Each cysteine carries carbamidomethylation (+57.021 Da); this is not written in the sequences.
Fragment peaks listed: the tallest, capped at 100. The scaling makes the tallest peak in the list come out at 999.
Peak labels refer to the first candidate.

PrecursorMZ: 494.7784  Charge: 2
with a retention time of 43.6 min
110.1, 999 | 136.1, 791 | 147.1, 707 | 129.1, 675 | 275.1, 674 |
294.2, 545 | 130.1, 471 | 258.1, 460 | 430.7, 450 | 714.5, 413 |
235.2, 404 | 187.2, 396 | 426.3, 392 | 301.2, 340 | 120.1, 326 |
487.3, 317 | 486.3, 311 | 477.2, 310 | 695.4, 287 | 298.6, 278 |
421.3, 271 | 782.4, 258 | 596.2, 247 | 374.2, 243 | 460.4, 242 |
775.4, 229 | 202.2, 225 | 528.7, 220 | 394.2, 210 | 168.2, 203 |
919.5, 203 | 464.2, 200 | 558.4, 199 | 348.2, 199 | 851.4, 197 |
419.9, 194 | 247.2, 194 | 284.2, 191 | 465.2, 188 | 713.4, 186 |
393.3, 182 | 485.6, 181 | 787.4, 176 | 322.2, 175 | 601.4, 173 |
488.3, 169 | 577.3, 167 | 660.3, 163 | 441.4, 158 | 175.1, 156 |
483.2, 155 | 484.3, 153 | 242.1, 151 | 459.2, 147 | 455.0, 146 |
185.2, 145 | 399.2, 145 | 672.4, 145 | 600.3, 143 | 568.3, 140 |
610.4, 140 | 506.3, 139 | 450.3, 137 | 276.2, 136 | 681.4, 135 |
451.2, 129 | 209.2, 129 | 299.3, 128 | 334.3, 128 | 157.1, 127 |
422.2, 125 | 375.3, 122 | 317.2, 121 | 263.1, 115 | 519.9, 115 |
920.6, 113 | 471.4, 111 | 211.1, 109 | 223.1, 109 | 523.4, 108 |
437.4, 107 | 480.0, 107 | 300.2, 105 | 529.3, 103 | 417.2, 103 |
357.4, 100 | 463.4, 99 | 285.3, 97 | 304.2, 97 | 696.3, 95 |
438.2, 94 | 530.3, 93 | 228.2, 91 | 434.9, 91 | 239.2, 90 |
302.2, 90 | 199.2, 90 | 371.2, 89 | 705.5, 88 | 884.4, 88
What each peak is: 147.1 [y1 +K]; 294.2 [y2 +F]; 393.3 [y3 +V]; 506.3 [y4 +L]; 577.3 [y5 +A]; 714.5 [y6 +H]; 851.4 [y7 +H]; 426.3 [y7++]; 275.1 [b2 +HH]; 483.2 [b4 +HA]; 596.2 [b5 +L]; 695.4 [b6 +V]; 129.1 [y1-H2O]; 394.2 [b3-H2O]; 247.2 [a2]; 120.1 [imm F]; 696.3 [b6 M+1]
ID: HHHALVFK
Reliability: secure
Modified residues: none
Elemental formula: C47H69N15O9
Monoisotopic mass: 987.5403 Da
Intensity explained: 26%
Bonds covered: 7 of 7
Precursor neutral mass: 987.542 Da
Residues the ladder does not order: none

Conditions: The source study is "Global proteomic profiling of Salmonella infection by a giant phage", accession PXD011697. The sample was obtained from Salmonella phage SPN3US. Recorded for this sample: material: cells; medium: M9CA medium with glucose. The proteins were cleaved with trypsin. Instrument = Orbitrap Fusion Lumos. MS2 resolution: low (0.5 m/z tolerance).